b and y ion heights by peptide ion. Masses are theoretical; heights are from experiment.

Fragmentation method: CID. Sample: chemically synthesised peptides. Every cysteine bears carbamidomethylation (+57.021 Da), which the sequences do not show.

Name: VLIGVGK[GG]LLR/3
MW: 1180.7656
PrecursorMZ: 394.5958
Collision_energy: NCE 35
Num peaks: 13
175.119 20 y1
213.160 180 b2
288.203 20 y2
322.216 10 y4(2+)
326.244 20 b3
350.727 100 y5(2+)
383.265 10 b4
401.287 40 y3
428.772 120 y7(2+)
482.334 30 b5
485.314 999 y8(2+)
541.856 110 y9(2+)
700.446 20 y5

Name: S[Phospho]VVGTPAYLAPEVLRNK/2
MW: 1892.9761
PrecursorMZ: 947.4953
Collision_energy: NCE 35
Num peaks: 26
366.142 30 b3
417.257 70 y3
463.775 10 y8(2+)
524.212 20 b5
530.341 60 y4
601.848 30 y10(2+)
629.409 110 y5
685.893 699 y12(2+)
692.302 10 b7
736.417 150 y13(2+)
758.452 40 y6
764.928 589 y14(2+)
814.462 430 y15(2+)
817.421 10 b15(2+)
855.365 999 b8
863.996 210 y16(2+)
874.443 20 b16(2+)
926.542 519 y8
1039.486 290 b10
1202.689 200 y10
1265.581 10 b12
1273.726 50 y11
1370.779 679 y12
1471.827 20 y13
1528.848 90 y14
1633.835 10 b15

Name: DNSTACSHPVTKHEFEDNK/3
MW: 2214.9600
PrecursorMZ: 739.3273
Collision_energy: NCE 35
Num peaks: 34
230.077 30 b2
261.156 180 y2
317.109 20 b3
376.183 30 y3
459.701 110 y7(2+)
489.194 20 b5
505.225 20 y4
523.749 20 y8(2+)
574.273 40 y9(2+)
623.807 20 y10(2+)
649.225 10 b6
649.793 20 b12(2+)
652.294 70 y5
672.333 320 y11(2+)
718.323 40 b13(2+)
781.336 50 y6
782.844 50 b14(2+)
784.379 150 y13(2+)
856.378 110 b15(2+)
864.394 360 y14(2+)
873.316 80 b8
899.912 500 y15(2+)
918.395 90 y7
920.900 90 b16(2+)
950.436 500 y16(2+)
970.368 180 b9
978.413 999 b17(2+)
993.952 480 y17(2+)
1035.435 90 b18(2+)
1069.437 30 b10
1147.538 20 y9
1170.484 20 b11
1298.579 40 b12
1343.659 30 y11

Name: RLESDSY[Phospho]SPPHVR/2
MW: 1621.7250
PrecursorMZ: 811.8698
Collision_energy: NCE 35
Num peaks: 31
270.192 100 b2
274.187 50 y2
399.235 200 b3
411.246 20 y3
466.181 20 b7(2+)
468.210 30 y7(2+)
486.267 60 b4
508.299 70 y4
509.698 20 b8(2+)
511.726 10 y8(2+)
558.224 20 b9(2+)
601.294 979 b5
605.352 749 y5
606.750 100 b10(2+)
675.280 130 b11(2+)
677.277 40 y11(2+)
688.326 60 b6
692.384 170 y6
724.814 90 b12(2+)
733.819 130 y12(2+)
931.356 50 b7
935.414 30 y7
1018.388 240 b8
1022.445 999 y8
1115.441 30 b9
1137.472 40 y9
1224.505 280 y10
1349.552 80 b11
1353.547 40 y11
1448.621 120 b12
1466.631 40 y12

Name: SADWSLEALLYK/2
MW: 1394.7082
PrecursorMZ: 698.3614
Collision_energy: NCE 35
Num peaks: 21
274.103 190 b3
310.176 280 y2
423.260 440 y3
460.183 230 b4
536.344 360 y4
547.215 190 b5
561.813 40 y9(2+)
607.381 300 y5
619.327 190 y10(2+)
654.845 20 y11(2+)
660.299 210 b6
736.424 509 y6
789.341 130 b7
849.508 450 y7
860.378 240 b8
936.540 999 y8
973.463 350 b9
1086.547 300 b10
1122.619 320 y9
1237.646 300 y10
1249.610 220 b11

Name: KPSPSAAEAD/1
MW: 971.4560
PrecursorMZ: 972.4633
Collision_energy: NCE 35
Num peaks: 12
313.187 10 b3
410.240 120 b4
476.199 50 y5
497.272 30 b5
563.231 20 y6
568.309 200 b6
639.346 330 b7
660.284 999 y7
747.316 759 y8
768.389 939 b8
839.426 989 b9
844.368 559 y9

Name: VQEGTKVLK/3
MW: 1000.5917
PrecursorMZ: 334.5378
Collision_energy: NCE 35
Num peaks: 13
147.113 51 y1
228.134 186 b2
244.184 17 y4(2+)
260.197 34 y2
322.174 85 b6(2+)
323.218 271 y6(2+)
357.177 34 b3
359.265 51 y3
371.708 102 b7(2+)
387.740 457 y7(2+)
414.198 51 b4
428.250 34 b8(2+)
451.769 999 y8(2+)

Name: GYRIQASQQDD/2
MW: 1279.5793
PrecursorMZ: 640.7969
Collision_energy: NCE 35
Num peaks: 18
249.072 100 y2
377.130 579 y3
452.735 80 b8(2+)
490.277 280 b4
505.189 150 y4
516.765 240 b9(2+)
530.755 40 y9(2+)
574.278 609 b10(2+)
592.221 400 y5
612.286 20 y10(2+)
618.336 979 b5
663.258 400 y6
689.373 949 b6
776.405 490 b7
791.317 180 y7
904.464 999 b8
1032.522 260 b9
1060.502 40 y9

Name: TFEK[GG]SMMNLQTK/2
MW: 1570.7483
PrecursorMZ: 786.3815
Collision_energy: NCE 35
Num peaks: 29
248.160 40 y2
249.123 60 b2
376.219 250 y3
378.166 100 b3
419.692 40 b6(2+)
433.217 20 y7(2+)
485.212 50 b7(2+)
489.303 300 y4
542.234 60 b8(2+)
597.802 330 y9(2+)
598.776 60 b9(2+)
603.346 480 y5
620.304 390 b4
662.323 450 y10(2+)
662.805 100 b10(2+)
707.336 210 b5
713.329 240 b11(2+)
734.387 609 y6
735.858 230 y11(2+)
838.376 170 b6
865.427 390 y7
952.459 999 y8
969.417 270 b7
1083.460 170 b8
1194.597 270 y9
1196.544 240 b9
1323.640 160 y10
1324.602 240 b10
1425.650 170 b11

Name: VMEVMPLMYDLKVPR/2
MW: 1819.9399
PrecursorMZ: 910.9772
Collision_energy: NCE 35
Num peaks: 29
272.172 30 y2
360.159 100 b3
371.240 40 y3
459.227 80 b4
499.335 20 y4
590.268 50 b5
612.419 120 y5
616.347 130 y10(2+)
681.867 130 y11(2+)
727.446 60 y6
731.401 80 y12(2+)
775.395 20 b13(2+)
795.923 120 y13(2+)
800.404 30 b7
823.921 20 b14(2+)
861.443 60 y14(2+)
890.509 120 y7
931.445 20 b8
1021.550 80 y8
1094.508 20 b9
1134.634 40 y9
1209.535 40 b10
1231.687 999 y10
1322.619 20 b11
1362.727 180 y11
1450.714 20 b12
1461.796 30 y12
1549.783 80 b13
1590.838 20 y13

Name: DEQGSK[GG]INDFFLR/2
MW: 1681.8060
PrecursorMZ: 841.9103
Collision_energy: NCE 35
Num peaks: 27
245.077 20 b2
288.203 80 y2
373.135 50 b3
430.157 70 b4
435.271 240 y3
436.709 40 b7(2+)
517.189 40 b5
582.340 579 y4
583.819 160 y8(2+)
627.336 40 y9(2+)
655.846 100 y10(2+)
697.367 260 y5
698.312 50 b11(2+)
719.875 150 y11(2+)
759.327 100 b6
811.410 999 y6
872.411 160 b7
924.494 729 y7
986.454 70 b8
1101.481 180 b9
1166.632 240 y8
1248.549 80 b10
1253.664 150 y9
1310.685 360 y10
1395.618 60 b11
1438.744 10 y11
1508.702 90 b12

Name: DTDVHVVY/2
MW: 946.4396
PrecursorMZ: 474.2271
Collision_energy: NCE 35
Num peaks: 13
182.081 509 y1
217.082 60 b2
281.150 30 y2
332.109 20 b3
383.690 160 b7(2+)
416.714 10 y7(2+)
431.177 20 b4
517.277 30 y4
568.236 20 b5
616.345 30 y5
667.305 70 b6
731.372 160 y6
766.373 999 b7